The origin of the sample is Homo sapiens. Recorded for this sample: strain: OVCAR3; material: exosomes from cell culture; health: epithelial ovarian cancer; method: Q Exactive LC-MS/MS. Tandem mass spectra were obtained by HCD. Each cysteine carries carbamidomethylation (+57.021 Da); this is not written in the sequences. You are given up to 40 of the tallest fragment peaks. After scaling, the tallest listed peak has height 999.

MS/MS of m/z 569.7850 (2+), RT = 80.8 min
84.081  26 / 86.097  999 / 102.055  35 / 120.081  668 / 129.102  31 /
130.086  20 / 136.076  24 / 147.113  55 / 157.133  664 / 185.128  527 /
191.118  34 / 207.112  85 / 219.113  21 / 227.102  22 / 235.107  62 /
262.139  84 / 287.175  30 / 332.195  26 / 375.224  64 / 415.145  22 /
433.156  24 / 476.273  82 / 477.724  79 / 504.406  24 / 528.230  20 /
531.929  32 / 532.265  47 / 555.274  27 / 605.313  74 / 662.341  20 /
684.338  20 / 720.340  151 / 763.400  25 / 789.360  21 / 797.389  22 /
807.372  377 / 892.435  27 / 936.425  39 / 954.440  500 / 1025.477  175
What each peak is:
147.113 y1 +K
262.139 y2 +D
375.224 y3 +L
476.273 y4 +T
605.313 y5 +E
720.340 y6 +D
807.372 y7 +S
954.440 y8 +F
477.724 y8 2+
1025.477 y9 +A
185.128 b2 +LA
332.195 b3 +F
129.102 y1-H2O
130.086 y1-NH3
789.360 y7-H2O
936.425 y8-H2O
157.133 a2
191.118 int(AF-CO)
207.112 int(FS-CO)
219.113 int(AF)
235.107 int(FS)
433.156 int(SDET)
84.081 immonium K-NH3
86.097 immonium L/I
102.055 immonium E
120.081 immonium F
Interpretation: LAFSDETLDK
Certainty: high
Modifications: none | Molecular formula: C50H79N11O19 | Calculated monoisotopic mass: 1137.5554 Da | Mass error: +0.1 ppm | Matched intensity: 93% | Backbone bonds with an ion: 9 of 9